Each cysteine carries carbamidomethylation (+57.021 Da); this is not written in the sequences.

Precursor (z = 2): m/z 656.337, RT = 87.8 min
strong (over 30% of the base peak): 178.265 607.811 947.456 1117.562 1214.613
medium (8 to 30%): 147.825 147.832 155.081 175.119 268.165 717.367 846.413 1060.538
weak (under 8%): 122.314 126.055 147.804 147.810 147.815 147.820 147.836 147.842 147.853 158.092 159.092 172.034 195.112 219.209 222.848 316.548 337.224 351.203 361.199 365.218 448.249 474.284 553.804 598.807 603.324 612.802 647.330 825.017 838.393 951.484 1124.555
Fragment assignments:
155.081 → internal-PG
158.092 → y1-NH3
159.092 → imm(W)
175.119 → y1
195.112 → b2
268.165 → internal-PGL
337.224 → a4
361.199 → y2
365.218 → b4
474.284 → y3
598.807 → y10-H2O^2
603.324 → y4
607.811 → y10^2
647.330 → p-H2O^2
717.367 → y5
838.393 → b8
846.413 → y6
947.456 → y7
951.484 → b9
1060.538 → y8
1117.562 → y9
1214.613 → y10
Best candidate: PPGLTENELWR
Estimated confidence: 99%
Chemical formula: C59H90N16O18 | Calculated monoisotopic mass: 1310.6619 Da | Cleavages seen: 10 of 10 | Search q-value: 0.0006 | Protein match: Sidoreflexin (SFXN1, A0A096N463) | Neutral mass: 1310.659 Da | Order not fixed by the main ion series: none

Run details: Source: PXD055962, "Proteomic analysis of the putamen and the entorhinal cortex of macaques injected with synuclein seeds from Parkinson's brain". Conditions of this sample: organism: Papio (baboon). The peptides come from proteins digested with trypsin. Peptides were fragmented with HCD and the spectra were recorded on Orbitrap Fusion Lumos.